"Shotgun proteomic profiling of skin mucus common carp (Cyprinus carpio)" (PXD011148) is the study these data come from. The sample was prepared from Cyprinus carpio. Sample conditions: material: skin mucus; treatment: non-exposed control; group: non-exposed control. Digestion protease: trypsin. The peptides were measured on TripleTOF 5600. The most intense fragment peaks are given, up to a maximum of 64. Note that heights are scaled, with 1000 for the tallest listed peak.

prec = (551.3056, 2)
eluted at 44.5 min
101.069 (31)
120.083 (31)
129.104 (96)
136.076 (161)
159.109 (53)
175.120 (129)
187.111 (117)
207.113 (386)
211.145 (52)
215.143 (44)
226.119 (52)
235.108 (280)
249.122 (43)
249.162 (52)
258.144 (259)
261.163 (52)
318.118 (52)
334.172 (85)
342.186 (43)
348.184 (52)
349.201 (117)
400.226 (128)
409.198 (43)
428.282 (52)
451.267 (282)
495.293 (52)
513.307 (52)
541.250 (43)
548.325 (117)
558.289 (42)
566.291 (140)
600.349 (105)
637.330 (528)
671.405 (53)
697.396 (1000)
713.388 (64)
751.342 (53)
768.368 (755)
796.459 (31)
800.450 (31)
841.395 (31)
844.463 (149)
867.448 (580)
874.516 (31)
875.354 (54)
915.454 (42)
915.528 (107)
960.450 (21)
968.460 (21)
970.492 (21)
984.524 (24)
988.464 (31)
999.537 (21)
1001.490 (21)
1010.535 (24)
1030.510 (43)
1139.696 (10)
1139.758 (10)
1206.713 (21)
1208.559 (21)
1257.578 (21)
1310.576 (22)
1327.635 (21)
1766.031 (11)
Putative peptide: SVAFPSLPAGR
Confidence: 0.99
Modifications: none
Share of listed intensity explained: 28%
Backbone bonds with an ion: 6 of 10
Observed mass: 1100.597 Da
Annotation: y7 at 697.396; b3 at 258.144; y8 at 844.463; y1 at 175.120; y4 at 400.226; y7^2 at 349.201; y6 at 600.349; int. PAG at 226.119; y5 at 513.307; immonium F at 120.083